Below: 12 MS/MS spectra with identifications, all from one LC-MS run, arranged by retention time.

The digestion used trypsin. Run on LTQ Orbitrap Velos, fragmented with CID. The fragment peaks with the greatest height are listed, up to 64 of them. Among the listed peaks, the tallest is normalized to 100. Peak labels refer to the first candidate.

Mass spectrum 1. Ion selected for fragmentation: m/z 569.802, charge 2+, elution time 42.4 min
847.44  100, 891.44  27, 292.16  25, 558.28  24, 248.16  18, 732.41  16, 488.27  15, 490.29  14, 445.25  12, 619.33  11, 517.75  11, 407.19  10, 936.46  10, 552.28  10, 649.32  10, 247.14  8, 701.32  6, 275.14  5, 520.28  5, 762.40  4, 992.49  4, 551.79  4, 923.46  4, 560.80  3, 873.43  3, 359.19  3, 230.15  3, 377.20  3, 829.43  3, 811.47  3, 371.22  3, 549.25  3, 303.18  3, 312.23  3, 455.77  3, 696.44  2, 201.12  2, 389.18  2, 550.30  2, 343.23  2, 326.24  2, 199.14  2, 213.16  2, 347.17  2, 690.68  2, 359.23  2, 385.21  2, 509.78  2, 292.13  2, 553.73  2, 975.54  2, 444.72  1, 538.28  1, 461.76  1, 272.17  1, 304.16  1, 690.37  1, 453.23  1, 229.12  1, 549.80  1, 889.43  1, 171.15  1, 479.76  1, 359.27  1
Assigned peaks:
| m/z | ion |
|---|---|
| 248.16 | y2 |
| 377.20 | y3 |
| 490.29 | y4 |
| 619.33 | y5 |
| 732.41 | y6 |
| 847.44 | y7 |
| 975.54 | y8 |
| 488.27 | y8^2 |
| 292.16 | b2 |
| 407.19 | b3 |
| 520.28 | b4 |
| 649.32 | b5 |
| 762.40 | b6 |
| 891.44 | b7 |
| 992.49 | b8 |
| 230.15 | y2-H2O |
| 359.19 | y3-H2O |
| 829.43 | y7-H2O |
| 479.76 | y8-NH3^2 |
| 275.14 | b2-NH3 |
| 389.18 | b3-H2O |
| 873.43 | b7-H2O |
| 560.80 | p-H2O^2 |
| 201.12 | int(DL-CO) |
| 229.12 | int(DL) |
Candidate: YKDLELETK
Estimated probability: 0.99
Could also be: none found
Formula: C51H83N11O18 | Calculated monoisotopic mass: 1137.5918 Da | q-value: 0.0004 | Observed mass: 1137.589 Da

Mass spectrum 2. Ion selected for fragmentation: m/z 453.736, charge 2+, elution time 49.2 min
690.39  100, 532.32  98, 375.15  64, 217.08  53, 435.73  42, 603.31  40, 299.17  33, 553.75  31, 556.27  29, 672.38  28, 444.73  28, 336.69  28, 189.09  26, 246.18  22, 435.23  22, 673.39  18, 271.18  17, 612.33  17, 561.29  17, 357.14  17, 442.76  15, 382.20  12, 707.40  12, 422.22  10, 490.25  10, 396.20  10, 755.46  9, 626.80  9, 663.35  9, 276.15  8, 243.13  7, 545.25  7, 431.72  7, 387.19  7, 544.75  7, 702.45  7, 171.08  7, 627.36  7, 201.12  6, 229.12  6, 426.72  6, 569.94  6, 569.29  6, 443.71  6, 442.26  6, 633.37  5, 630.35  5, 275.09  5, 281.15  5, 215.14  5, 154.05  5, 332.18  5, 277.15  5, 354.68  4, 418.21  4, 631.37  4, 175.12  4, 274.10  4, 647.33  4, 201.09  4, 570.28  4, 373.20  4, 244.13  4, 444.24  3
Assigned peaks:
| m/z | ion |
|---|---|
| 175.12 | y1 |
| 532.32 | y4 |
| 633.37 | y5 |
| 690.39 | y6 |
| 217.08 | b2 |
| 274.10 | b3 |
| 375.15 | b4 |
| 672.38 | y6-H2O |
| 336.69 | y6-H2O^2 |
| 357.14 | b4-H2O |
| 189.09 | a2 |
| 444.73 | p-H2O^2 |
Candidate: SEGTPLFR
Estimated probability: 0.90
Could also be: none found
Formula: C40H63N11O13 | Calculated monoisotopic mass: 905.4607 Da | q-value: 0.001 | Observed mass: 905.457 Da

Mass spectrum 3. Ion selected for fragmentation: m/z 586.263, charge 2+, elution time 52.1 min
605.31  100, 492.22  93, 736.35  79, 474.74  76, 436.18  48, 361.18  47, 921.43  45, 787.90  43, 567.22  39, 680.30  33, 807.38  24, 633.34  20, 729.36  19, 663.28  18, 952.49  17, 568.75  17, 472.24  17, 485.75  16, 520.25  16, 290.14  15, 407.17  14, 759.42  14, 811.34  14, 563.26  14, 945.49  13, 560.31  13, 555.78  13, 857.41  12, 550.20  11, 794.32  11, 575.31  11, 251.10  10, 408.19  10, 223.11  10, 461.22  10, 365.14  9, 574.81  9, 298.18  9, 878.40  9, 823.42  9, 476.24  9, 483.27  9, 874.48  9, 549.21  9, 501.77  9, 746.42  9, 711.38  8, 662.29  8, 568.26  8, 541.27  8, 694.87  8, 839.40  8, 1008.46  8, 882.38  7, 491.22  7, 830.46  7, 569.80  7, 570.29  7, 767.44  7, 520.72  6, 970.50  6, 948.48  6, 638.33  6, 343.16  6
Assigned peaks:
| m/z | ion |
|---|---|
| 290.14 | y2 |
| 361.18 | y3 |
| 492.22 | y4 |
| 605.31 | y5 |
| 736.35 | y6 |
| 807.38 | y7 |
| 921.43 | y8 |
| 461.22 | y8^2 |
| 1008.46 | y9 |
| 251.10 | b2 |
| 365.14 | b3 |
| 436.18 | b4 |
| 567.22 | b5 |
| 680.30 | b6 |
| 811.34 | b7 |
| 882.38 | b8 |
| 549.21 | b5-H2O |
| 550.20 | b5-NH3 |
| 662.29 | b6-H2O |
| 663.28 | b6-NH3 |
| 794.32 | b7-NH3 |
| 223.11 | a2 |
| 408.19 | a4 |
Candidate: YSNAMLMADR
Estimated probability: 0.99
Could also be: none found
Formula: C48H78N14O16S2 | Calculated monoisotopic mass: 1170.5162 Da | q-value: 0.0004 | Observed mass: 1170.511 Da

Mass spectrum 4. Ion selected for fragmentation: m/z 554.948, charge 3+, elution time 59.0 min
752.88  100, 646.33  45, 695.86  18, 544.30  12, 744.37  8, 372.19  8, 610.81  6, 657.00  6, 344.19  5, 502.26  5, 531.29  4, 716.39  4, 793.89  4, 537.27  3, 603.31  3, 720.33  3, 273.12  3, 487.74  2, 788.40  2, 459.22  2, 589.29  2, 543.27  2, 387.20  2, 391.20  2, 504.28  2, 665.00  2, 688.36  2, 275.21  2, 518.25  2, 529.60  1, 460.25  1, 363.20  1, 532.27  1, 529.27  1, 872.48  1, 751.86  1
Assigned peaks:
| m/z | ion |
|---|---|
| 275.21 | y2 |
| 610.81 | y10^2 |
| 646.33 | y11^2 |
| 695.86 | y12^2 |
| 752.88 | y13^2 |
| 502.26 | y13^3 |
| 788.40 | y14^2 |
| 273.12 | b3 |
| 372.19 | b4 |
| 744.37 | y13-NH3^2 |
| 344.19 | a4 |
Candidate: SANVAEITTAEWDKK
Estimated probability: 0.90
Could also be: none found
Formula: C72H115N19O26 | Calculated monoisotopic mass: 1661.8261 Da | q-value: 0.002 | Observed mass: 1661.822 Da

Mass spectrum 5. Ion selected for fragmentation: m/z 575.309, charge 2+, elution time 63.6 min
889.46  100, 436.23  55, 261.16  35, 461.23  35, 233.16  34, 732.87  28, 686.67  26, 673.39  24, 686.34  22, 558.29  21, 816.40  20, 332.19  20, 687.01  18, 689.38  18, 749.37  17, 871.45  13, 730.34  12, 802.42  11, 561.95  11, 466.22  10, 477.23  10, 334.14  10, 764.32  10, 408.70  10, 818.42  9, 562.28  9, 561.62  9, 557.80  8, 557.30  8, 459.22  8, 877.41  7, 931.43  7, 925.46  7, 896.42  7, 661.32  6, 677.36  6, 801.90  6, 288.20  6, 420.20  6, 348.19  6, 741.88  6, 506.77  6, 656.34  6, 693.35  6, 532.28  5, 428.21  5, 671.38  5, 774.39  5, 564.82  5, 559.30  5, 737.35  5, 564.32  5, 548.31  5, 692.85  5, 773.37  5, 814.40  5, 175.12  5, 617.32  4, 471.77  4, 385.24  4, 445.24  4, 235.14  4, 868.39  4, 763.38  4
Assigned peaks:
| m/z | ion |
|---|---|
| 332.19 | y3 |
| 461.23 | y4 |
| 673.39 | y6 |
| 889.46 | y8 |
| 445.24 | y8^2 |
| 261.16 | b2 |
| 348.19 | b3 |
| 477.23 | b4 |
| 689.38 | b6 |
| 818.42 | b7 |
| 871.45 | y8-H2O |
| 436.23 | y8-H2O^2 |
| 459.22 | b4-H2O |
| 558.29 | b5-H2O |
| 671.38 | b6-H2O |
| 233.16 | a2 |
| 428.21 | int(LENA) |
Candidate: LFSEVLENAK
Estimated probability: 0.99
Could also be: none found
Formula: C52H84N12O17 | Calculated monoisotopic mass: 1148.6077 Da | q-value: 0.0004 | Observed mass: 1148.603 Da

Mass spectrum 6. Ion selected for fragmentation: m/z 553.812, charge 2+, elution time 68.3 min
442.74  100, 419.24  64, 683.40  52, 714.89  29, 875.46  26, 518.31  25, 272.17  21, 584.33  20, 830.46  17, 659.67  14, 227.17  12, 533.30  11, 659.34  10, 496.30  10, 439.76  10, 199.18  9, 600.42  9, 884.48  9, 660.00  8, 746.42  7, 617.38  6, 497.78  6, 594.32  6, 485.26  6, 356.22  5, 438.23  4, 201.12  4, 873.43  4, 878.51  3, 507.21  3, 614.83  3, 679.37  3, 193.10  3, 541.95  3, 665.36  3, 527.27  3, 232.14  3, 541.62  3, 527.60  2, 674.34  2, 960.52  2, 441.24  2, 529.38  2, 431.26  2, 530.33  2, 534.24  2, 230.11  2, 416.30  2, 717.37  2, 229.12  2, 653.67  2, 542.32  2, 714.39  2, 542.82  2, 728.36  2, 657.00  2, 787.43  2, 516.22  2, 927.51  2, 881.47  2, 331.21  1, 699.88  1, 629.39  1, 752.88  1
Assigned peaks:
| m/z | ion |
|---|---|
| 416.30 | y3 |
| 529.38 | y4 |
| 600.42 | y5 |
| 878.51 | y7 |
| 439.76 | y7^2 |
| 496.30 | y8^2 |
| 229.12 | b2 |
| 507.21 | b4 |
| 960.52 | b8 |
| 201.12 | a2 |
Candidate: DLYDALLRK
Estimated probability: 0.90
Could also be: none found
Formula: C50H83N13O15 | Calculated monoisotopic mass: 1105.6132 Da | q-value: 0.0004 | Observed mass: 1105.609 Da

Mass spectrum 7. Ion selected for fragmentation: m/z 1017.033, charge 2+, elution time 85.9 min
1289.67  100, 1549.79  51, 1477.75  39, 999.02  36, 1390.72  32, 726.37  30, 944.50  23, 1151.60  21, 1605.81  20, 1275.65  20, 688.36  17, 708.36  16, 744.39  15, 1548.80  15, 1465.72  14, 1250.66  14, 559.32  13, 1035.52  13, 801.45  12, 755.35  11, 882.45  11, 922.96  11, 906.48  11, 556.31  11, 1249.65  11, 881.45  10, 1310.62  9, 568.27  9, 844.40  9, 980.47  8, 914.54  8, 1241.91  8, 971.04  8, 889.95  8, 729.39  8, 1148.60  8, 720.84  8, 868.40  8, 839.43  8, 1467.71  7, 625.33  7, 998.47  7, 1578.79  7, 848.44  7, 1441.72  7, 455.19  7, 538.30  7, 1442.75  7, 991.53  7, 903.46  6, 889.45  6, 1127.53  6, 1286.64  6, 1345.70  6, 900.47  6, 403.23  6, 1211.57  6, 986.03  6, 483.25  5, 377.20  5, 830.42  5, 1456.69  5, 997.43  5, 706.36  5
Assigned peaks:
| m/z | ion |
|---|---|
| 403.23 | y3 |
| 559.32 | y5 |
| 688.36 | y6 |
| 801.45 | y7 |
| 1289.67 | y11 |
| 1390.72 | y12 |
| 1477.75 | y13 |
| 1548.80 | y14 |
| 1605.81 | y15 |
| 889.45 | y17^2 |
| 556.31 | b7 |
| 744.39 | b9 |
| 1345.70 | b14 |
| 830.42 | y16-NH3^2 |
| 538.30 | b7-H2O |
| 625.33 | b8-H2O |
| 726.37 | b9-H2O |
Candidate: VGVTAGASTPDYLIEGVIDR
Estimated probability: 0.99
Could also be: none found
Formula: C89H145N23O31 | Calculated monoisotopic mass: 2032.0477 Da | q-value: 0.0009 | Observed mass: 2032.051 Da

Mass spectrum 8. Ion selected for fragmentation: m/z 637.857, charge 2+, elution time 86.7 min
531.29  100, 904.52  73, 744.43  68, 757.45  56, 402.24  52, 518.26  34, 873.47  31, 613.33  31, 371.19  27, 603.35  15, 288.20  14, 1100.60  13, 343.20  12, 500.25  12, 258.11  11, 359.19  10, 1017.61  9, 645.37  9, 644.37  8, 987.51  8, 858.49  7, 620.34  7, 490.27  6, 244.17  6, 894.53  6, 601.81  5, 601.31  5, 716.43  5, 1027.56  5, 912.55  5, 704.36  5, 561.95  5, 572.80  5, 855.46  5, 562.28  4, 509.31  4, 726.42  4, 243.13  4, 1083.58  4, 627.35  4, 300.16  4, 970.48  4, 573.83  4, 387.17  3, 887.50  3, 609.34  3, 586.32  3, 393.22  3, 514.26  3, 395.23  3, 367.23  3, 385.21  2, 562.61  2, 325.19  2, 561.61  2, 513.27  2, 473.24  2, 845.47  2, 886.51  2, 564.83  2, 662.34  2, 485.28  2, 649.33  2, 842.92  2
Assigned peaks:
| m/z | ion |
|---|---|
| 288.20 | y2 |
| 402.24 | y3 |
| 531.29 | y4 |
| 644.37 | y5 |
| 757.45 | y6 |
| 904.52 | y7 |
| 1017.61 | y8 |
| 509.31 | y8^2 |
| 258.11 | b3 |
| 371.19 | b4 |
| 518.26 | b5 |
| 744.43 | b7 |
| 873.47 | b8 |
| 987.51 | b9 |
| 1100.60 | b10 |
| 385.21 | y3-NH3 |
| 513.27 | y4-H2O |
| 514.26 | y4-NH3 |
| 627.35 | y5-NH3 |
| 886.51 | y7-H2O |
| 887.50 | y7-NH3 |
| 500.25 | b5-H2O |
| 613.33 | b6-H2O |
| 726.42 | b7-H2O |
| 855.46 | b8-H2O |
| 970.48 | b9-NH3 |
| 1083.58 | b10-NH3 |
| 343.20 | a4 |
| 490.27 | a5 |
| 716.43 | a7 |
| 845.47 | a8 |
| 243.13 | int(EI) |
| 300.16 | int(GEI) |
Candidate: AGEIFLLENLR
Estimated probability: 0.99
Could also be: none found
Formula: C58H95N15O17 | Calculated monoisotopic mass: 1273.7030 Da | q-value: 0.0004 | Observed mass: 1273.699 Da

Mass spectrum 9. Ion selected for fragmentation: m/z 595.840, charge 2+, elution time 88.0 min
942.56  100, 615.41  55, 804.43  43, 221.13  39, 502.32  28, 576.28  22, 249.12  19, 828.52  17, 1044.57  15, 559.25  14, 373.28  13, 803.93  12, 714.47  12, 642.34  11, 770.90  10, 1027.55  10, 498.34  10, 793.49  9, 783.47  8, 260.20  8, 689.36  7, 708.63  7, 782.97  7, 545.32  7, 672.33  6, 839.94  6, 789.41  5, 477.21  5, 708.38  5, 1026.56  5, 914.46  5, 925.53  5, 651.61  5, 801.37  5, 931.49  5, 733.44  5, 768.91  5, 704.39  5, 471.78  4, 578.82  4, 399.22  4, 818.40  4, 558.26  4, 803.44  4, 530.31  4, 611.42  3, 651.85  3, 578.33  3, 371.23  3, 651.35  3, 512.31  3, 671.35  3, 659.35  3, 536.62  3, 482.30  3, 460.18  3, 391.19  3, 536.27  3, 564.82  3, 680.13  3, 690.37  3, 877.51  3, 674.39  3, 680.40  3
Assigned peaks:
| m/z | ion |
|---|---|
| 260.20 | y2 |
| 373.28 | y3 |
| 502.32 | y4 |
| 615.41 | y5 |
| 714.47 | y6 |
| 828.52 | y7 |
| 942.56 | y8 |
| 471.78 | y8^2 |
| 545.32 | y9^2 |
| 249.12 | b2 |
| 477.21 | b4 |
| 576.28 | b5 |
| 689.36 | b6 |
| 818.40 | b7 |
| 931.49 | b8 |
| 1044.57 | b9 |
| 925.53 | y8-NH3 |
| 460.18 | b4-NH3 |
| 558.26 | b5-H2O |
| 559.25 | b5-NH3 |
| 671.35 | b6-H2O |
| 672.33 | b6-NH3 |
| 801.37 | b7-NH3 |
| 914.46 | b8-NH3 |
| 1026.56 | b9-H2O |
| 1027.55 | b9-NH3 |
| 221.13 | a2 |
Candidate: TFNNVLELLK
Estimated probability: 0.99
Could also be: none found
Formula: C55H91N13O16 | Calculated monoisotopic mass: 1189.6707 Da | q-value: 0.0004 | Observed mass: 1189.665 Da

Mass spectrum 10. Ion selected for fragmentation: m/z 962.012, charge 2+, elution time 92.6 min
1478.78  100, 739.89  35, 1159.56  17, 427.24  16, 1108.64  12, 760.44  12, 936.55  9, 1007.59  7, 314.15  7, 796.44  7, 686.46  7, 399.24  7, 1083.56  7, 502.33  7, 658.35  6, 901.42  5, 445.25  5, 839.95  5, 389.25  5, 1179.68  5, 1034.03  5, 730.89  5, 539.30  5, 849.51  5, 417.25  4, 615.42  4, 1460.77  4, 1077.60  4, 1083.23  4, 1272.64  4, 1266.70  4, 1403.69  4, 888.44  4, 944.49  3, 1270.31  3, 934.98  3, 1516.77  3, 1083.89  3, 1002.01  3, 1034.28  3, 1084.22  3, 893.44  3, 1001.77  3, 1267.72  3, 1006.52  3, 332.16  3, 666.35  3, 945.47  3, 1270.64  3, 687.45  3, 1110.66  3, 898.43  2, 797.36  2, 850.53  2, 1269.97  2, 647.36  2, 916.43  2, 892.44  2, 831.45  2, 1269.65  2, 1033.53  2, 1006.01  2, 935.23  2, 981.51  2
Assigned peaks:
| m/z | ion |
|---|---|
| 389.25 | y3 |
| 502.33 | y4 |
| 615.42 | y5 |
| 686.46 | y6 |
| 849.51 | y7 |
| 936.55 | y8 |
| 1007.59 | y9 |
| 1108.64 | y10 |
| 1179.68 | y11 |
| 1266.70 | y12 |
| 1478.78 | y14 |
| 739.89 | y14^2 |
| 796.44 | y15^2 |
| 839.95 | y16^2 |
| 332.16 | b3 |
| 445.25 | b4 |
| 916.43 | b9 |
| 1460.77 | y14-H2O |
| 730.89 | y14-H2O^2 |
| 831.45 | y16-NH3^2 |
| 314.15 | b3-H2O |
| 427.24 | b4-H2O |
| 898.43 | b9-H2O |
| 1403.69 | b14-H2O |
| 1516.77 | b15-H2O |
| 417.25 | a4 |
| 888.44 | a9 |
Candidate: LMSIPDSATASYALLLTR
Estimated probability: 0.99
Could also be: none found
Formula: C85H143N21O27S | Calculated monoisotopic mass: 1922.0183 Da | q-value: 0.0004 | Observed mass: 1922.009 Da

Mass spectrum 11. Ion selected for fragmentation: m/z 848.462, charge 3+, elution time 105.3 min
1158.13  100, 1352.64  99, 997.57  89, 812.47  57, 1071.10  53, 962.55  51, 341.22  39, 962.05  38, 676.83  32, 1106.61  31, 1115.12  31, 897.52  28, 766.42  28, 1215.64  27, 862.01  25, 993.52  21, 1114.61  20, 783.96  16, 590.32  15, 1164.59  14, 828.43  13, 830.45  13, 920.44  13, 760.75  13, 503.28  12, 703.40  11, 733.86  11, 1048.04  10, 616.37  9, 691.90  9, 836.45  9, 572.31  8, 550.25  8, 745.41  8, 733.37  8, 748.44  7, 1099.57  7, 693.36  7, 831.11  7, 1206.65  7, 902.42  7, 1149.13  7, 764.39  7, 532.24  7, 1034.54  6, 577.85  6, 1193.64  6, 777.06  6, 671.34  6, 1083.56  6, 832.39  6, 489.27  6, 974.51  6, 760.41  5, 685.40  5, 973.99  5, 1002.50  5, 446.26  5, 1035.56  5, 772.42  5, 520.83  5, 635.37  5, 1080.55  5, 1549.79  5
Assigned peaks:
| m/z | ion |
|---|---|
| 520.83 | y11^2 |
| 577.85 | y12^2 |
| 691.90 | y14^2 |
| 748.44 | y15^2 |
| 783.96 | y16^2 |
| 812.47 | y17^2 |
| 862.01 | y18^2 |
| 897.52 | y19^2 |
| 962.05 | y20^2 |
| 997.57 | y21^2 |
| 1071.10 | y22^2 |
| 1114.61 | y23^2 |
| 1158.13 | y24^2 |
| 772.42 | y24^3 |
| 1215.64 | y25^2 |
| 550.25 | b5 |
| 920.44 | b9 |
| 1149.13 | y24-H2O^2 |
| 1206.65 | y25-H2O^2 |
| 532.24 | b5-H2O |
| 902.42 | b9-H2O |
| 341.22 | int(VGAI) |
| 962.55 | y20^2 M+1 |
| 1115.12 | y23^2 M+1 |
Candidate: IDSSFAEAVGAILDNPGKLAVTGIGK
Estimated probability: 0.99
Could also be: none found
Formula: C113H187N29O37 | Calculated monoisotopic mass: 2542.3643 Da | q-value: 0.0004 | Observed mass: 2542.364 Da

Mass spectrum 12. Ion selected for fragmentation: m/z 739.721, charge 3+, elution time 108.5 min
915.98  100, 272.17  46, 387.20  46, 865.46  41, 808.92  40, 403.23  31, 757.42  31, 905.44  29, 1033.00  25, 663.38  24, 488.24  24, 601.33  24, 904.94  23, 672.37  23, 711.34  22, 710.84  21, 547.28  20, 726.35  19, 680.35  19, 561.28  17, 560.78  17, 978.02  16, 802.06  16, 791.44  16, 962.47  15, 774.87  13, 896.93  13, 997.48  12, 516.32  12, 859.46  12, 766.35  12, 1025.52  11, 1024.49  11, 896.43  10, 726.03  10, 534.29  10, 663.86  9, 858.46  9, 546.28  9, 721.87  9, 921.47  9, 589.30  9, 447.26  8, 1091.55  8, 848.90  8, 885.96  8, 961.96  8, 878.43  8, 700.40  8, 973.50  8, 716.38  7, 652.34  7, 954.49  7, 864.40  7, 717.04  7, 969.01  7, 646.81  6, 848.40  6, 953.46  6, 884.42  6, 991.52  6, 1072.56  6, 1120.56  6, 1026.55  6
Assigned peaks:
| m/z | ion |
|---|---|
| 272.17 | y2 |
| 387.20 | y3 |
| 488.24 | y4 |
| 601.33 | y5 |
| 700.40 | y6 |
| 757.42 | y7 |
| 858.46 | y8 |
| 885.96 | y18^2 |
| 921.47 | y19^2 |
| 978.02 | y20^2 |
| 447.26 | b4 |
| 534.29 | b5 |
| 1072.56 | b11 |
| 969.01 | y20-H2O^2 |
Candidate: VYLASPEVAAACAITGVITDPR
Estimated probability: 0.99
Could also be: none found
Formula: C98H161N25O31S | Calculated monoisotopic mass: 2216.1511 Da | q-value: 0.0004 | Observed mass: 2216.141 Da